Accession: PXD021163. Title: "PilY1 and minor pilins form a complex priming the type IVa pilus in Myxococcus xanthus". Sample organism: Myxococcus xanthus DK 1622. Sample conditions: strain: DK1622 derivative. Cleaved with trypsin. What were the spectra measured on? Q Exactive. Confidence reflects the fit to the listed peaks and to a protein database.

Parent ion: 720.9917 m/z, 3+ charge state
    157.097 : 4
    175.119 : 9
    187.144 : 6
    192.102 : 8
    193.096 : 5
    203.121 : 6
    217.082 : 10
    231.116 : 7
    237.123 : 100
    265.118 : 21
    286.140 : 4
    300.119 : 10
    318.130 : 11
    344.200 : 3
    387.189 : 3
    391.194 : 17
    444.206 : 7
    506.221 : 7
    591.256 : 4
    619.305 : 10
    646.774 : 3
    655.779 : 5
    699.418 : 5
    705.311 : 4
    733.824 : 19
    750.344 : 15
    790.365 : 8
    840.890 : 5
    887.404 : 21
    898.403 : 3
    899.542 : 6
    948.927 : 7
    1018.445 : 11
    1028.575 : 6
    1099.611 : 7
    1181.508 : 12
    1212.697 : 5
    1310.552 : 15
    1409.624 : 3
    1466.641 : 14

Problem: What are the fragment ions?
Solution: y1 at 175.119 | y3 at 391.194 | y4 at 506.221 | y5 at 619.305 | y6 at 750.344 | y7 at 887.404 | y7 2+ at 444.206 | y8 at 1018.445 | y9 at 1181.508 | y9 2+ at 591.256 | y10 at 1310.552 | y10 2+ at 655.779 | y11 at 1409.624 | y11 2+ at 705.311 | y12 at 1466.641 | y12 2+ at 733.824 | y13 2+ at 790.365 | y14 2+ at 840.890 | y15 2+ at 898.403 | y16 2+ at 948.927 | b2 at 265.118 | y10-H2O 2+ at 646.774 | a2 at 237.123 | int. GV at 157.097 | int. TD at 217.082 | int. GVE at 286.140 | int. TDT-H2O at 300.119 | int. TDT at 318.130 | int. DTIG at 387.189

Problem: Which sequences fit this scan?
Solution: TYTDTIGVEYMHMLDSER
Conf.: 0.99
Likely co-fragmented peptide: MVLAESISNPLLR/2 at m/z 721.91, with b2 at 231.116 | b3 at 344.200 | y6 at 699.418 | y9 at 1028.575 | y10 at 1099.611 | y11 at 1212.697